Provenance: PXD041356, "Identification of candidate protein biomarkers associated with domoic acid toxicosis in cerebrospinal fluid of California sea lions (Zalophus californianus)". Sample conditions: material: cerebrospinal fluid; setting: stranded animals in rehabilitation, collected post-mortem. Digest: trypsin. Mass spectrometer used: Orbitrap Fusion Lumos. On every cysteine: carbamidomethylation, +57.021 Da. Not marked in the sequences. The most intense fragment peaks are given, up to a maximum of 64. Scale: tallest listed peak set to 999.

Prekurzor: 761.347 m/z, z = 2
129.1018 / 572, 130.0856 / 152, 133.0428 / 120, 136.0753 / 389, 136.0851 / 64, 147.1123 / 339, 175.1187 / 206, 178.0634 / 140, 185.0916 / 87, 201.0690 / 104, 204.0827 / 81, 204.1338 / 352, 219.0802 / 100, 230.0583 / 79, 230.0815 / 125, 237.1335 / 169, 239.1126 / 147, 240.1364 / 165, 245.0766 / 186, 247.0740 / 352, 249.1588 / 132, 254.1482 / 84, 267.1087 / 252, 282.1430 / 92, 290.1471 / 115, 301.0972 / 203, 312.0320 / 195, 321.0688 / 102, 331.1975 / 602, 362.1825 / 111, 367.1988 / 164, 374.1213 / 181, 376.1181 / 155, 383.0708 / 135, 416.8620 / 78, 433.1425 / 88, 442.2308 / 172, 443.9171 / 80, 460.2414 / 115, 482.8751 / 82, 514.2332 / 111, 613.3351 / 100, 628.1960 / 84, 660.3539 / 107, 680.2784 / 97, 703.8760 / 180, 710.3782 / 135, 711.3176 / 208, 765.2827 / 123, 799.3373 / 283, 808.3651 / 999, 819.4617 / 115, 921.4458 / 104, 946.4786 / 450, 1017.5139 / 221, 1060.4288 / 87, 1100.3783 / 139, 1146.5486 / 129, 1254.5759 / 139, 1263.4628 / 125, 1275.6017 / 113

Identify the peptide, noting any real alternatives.
MDEEAGQTSIEPSK, probable, 90%

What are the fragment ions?
y1-H2O = 129.1018; y1-NH3 = 130.0856; y1 = 147.1123; a2 = 219.0802; b2 = 247.0740; y3 = 331.1975; int(DEE) = 374.1213; b3 = 376.1181; y4-H2O = 442.2308; y4 = 460.2414; y6 = 660.3539; y9 = 946.4786; y10 = 1017.5139; y11 = 1146.5486; y12 = 1275.6017

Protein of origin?
Protein zer-1 homolog (ZER1, A0A6J2ETR0), residues 300 to 313.